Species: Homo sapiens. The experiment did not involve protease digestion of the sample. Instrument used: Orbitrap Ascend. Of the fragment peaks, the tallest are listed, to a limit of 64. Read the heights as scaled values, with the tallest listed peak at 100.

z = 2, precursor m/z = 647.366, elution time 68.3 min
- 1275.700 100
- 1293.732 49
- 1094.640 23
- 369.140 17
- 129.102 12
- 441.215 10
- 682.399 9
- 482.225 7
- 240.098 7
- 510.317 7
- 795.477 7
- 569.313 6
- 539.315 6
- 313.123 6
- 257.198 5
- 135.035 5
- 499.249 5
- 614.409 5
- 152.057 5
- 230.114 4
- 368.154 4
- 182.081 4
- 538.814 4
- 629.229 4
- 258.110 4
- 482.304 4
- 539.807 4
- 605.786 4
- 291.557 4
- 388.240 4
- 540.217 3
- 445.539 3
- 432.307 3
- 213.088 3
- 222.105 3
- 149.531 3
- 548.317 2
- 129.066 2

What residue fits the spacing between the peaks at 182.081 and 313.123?
For a gap of 131.042, the match is methionine (M), with residue mass 131.040.

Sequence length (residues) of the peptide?
10 residues long.

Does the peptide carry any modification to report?
No modifications to list.

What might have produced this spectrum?
QEQLLLKKMY
Probability correct: 0.99

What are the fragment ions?
182.081,y1
313.123,y2
441.215,y3
569.313,y4
682.399,y5
795.477,y6
258.110,b2
499.249,b4
240.098,b2-H2O
368.154,b3-H2O
369.140,b3-NH3
482.225,b4-NH3
482.304,b8-H2O 2+
1094.640,b9-H2O
548.317,b9-NH3 2+
230.114,a2
1293.732,p
388.240,int(KKM)

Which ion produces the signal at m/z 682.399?
The m/z 682.399 peak is y5, meaning the last 5 residues (LKKMY), charge 1+.

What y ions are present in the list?
y1, y2, y3, y4, y5 and y6.